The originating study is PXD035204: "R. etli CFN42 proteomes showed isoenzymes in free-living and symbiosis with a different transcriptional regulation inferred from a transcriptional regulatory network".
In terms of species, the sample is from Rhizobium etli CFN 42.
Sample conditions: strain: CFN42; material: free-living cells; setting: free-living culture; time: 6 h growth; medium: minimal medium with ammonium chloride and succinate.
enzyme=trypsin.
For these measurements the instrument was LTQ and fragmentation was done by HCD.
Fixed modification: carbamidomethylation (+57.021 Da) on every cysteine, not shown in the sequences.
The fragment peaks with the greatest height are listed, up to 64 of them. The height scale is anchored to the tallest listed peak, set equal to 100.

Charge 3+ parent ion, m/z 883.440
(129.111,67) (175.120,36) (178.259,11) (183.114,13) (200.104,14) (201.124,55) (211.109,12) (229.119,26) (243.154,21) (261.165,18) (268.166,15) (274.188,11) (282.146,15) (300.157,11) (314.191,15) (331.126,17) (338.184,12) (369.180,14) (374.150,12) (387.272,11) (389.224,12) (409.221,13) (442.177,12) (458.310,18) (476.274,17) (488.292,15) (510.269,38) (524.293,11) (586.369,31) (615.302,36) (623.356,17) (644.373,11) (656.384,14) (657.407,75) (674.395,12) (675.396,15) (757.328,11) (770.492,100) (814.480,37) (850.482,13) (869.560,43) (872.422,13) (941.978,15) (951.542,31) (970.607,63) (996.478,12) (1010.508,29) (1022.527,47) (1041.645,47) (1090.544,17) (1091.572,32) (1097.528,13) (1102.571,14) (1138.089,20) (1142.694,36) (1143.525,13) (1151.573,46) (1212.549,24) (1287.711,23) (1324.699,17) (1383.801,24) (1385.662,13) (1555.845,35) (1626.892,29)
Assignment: NMQAALHAMHYMNLAHGLGVEAIR
Certainty: high
Mods: none
Calculated mass: 2647.2934 Da
Bonds covered: 9 of 23
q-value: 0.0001
Neutral mass: 2647.298 Da
Order not fixed by the main ion series: N1-Q3, A5-L6, A8-N13, L14-A15, G17-L18, G19-I23
Interpreted peaks:
175.120: y1
644.373: y6
814.480: y8
951.542: y9
476.274: y9²⁺
941.978: y17²⁺
1010.508: y18²⁺
1102.571: y20²⁺
1138.089: y21²⁺
374.150: b3
757.328: b13²⁺